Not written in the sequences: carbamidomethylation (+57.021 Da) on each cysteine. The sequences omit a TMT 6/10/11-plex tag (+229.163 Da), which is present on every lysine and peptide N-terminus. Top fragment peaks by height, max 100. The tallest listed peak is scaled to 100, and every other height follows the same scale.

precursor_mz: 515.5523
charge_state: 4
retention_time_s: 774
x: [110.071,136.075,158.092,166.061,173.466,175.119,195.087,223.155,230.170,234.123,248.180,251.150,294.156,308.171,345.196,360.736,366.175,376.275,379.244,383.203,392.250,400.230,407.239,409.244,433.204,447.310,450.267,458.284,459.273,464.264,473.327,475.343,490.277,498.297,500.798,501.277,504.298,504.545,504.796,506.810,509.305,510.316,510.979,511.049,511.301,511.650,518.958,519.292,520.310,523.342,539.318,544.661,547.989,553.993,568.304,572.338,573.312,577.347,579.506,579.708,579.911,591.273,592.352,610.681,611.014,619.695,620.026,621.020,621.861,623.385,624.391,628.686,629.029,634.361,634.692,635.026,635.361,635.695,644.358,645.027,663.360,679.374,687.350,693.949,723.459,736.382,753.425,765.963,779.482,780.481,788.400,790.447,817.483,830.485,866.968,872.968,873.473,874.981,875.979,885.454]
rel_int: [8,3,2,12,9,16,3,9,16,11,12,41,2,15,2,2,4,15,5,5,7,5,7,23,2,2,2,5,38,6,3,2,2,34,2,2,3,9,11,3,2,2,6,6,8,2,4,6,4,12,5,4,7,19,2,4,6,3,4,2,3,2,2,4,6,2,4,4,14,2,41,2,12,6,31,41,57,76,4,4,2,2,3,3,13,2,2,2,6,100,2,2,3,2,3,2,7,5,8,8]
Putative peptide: DKDKPTWTPQR (prob. 0.99)
PTMs: only the fixed ones
Intensity explained: 18%
Bond coverage: 9 of 10
Protein: Oxidoreductase-like protein (CTHT_0032850, G0S5G2)
Residues: 221-231
Assigned peaks: 175.12 -> y(1)+, 400.23 -> y(3)+, 501.28 -> y(4)+, 687.35 -> y(5)+, 788.40 -> y(6)+, 885.45 -> y(7)+, 621.86 -> y(8)++, 679.37 -> y(9)++, 572.34 -> y(10)+++, 345.20 -> b(1)+, 817.48 -> b(3)+, 409.24 -> b(3)++, 392.25 -> b(4)+++, 458.28 -> b(6)+++, 520.31 -> b(7)+++, 830.49 -> b(8)++, 553.99 -> b(8)+++, 629.03 -> b(10)+++, 158.09 -> y(1)-NH3+, 383.20 -> y(3)-NH3+, 511.05 -> p-H2O++++, 230.17 -> whole tag, 511.30 -> p-H2O++++ M+1

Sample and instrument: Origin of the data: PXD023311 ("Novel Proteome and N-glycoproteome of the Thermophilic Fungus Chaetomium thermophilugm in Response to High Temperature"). Sample from Thermochaetoides thermophila. Conditions of this sample: strain: CGMCC 3.17990; material: mycelium; medium: CCM medium; time: 3 days growth; temperature: 30, 50 and 55 °C mixed in one TMT set; fraction: 13. Proteins were subjected to digestion with trypsin. Fragmentation by HCD; spectra measured on Q Exactive Plus.